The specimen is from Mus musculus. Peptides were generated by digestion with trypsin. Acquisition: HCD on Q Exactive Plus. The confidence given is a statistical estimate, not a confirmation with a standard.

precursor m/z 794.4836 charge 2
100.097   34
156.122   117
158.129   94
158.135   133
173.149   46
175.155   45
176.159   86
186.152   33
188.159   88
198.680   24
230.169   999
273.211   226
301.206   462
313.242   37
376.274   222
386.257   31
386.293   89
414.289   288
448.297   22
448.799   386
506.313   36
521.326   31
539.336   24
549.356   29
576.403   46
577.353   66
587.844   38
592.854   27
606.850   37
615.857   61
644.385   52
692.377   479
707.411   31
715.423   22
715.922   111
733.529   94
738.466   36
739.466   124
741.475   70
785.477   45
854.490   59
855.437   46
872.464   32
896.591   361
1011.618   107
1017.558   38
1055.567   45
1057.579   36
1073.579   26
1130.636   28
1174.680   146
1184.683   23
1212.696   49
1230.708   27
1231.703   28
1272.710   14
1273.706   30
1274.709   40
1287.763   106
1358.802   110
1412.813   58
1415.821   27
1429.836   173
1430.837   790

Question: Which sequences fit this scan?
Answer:
- (tmt)-ALYDYK(tmt)K(tmt), probability 99%

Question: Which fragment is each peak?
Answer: 376.27: y1, 733.53: y2, 896.59: y3, 1011.62: y4, 506.31: y4++, 1174.68: y5, 587.84: y5++, 1287.76: y6, 644.39: y6++, 301.21: b1, 414.29: b2, 577.35: b3, 692.38: b4, 855.44: b5, 1212.70: b6, 606.85: b6++, 273.21: a1, 386.29: a2, 549.36: a3, 785.48: prec-H2O++, 521.33: internal YK(tmt), 230.17: intact tag